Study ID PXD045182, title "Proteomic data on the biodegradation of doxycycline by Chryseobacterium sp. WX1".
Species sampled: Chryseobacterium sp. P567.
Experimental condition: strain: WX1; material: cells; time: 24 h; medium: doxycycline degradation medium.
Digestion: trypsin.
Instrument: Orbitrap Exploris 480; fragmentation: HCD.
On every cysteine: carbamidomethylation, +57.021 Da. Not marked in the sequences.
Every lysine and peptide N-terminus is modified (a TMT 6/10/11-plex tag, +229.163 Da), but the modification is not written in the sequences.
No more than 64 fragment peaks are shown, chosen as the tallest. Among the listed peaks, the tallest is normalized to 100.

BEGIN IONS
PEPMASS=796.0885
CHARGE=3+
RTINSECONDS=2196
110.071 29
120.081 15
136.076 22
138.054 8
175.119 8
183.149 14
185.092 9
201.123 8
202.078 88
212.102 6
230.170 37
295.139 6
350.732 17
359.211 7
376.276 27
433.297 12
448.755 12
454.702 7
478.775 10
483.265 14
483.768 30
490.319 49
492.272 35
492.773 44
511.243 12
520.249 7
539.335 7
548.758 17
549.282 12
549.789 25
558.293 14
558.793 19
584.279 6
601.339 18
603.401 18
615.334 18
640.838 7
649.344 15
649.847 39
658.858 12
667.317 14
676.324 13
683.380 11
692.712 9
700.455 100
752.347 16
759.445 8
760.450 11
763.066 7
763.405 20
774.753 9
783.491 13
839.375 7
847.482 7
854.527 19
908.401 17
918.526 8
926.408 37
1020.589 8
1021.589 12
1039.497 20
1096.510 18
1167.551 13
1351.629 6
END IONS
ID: EMFDSSIGATTVAM[Oxidation]PLGGK
How sure: 90%
Elemental formula: C98[13C]8H174N22[15N]2O33S2 | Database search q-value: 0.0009 | Observed mass: 2385.244 Da
Labelled peaks: y1 +K at 376.276, y2 +G at 433.297, y3 +G at 490.319, y4 +L at 603.401, y5 +P at 700.455, y5(2+) at 350.732, y6 +M[Oxidation] at 847.482, y7 +A at 918.526, b1 +E at 359.211, b4 +MFD at 752.347, b5 +S at 839.375, b6 +S at 926.408, b7 +I at 1039.497, b8 +G at 1096.510, b9 +A at 1167.551, y6-64 at 783.491, y7-64 at 854.527, y10-18(2+) at 601.339, b6-18 at 908.401, b11-18 at 1351.629, parent-64(3+) at 774.753, F immonium at 120.081, cleaved tag at 230.170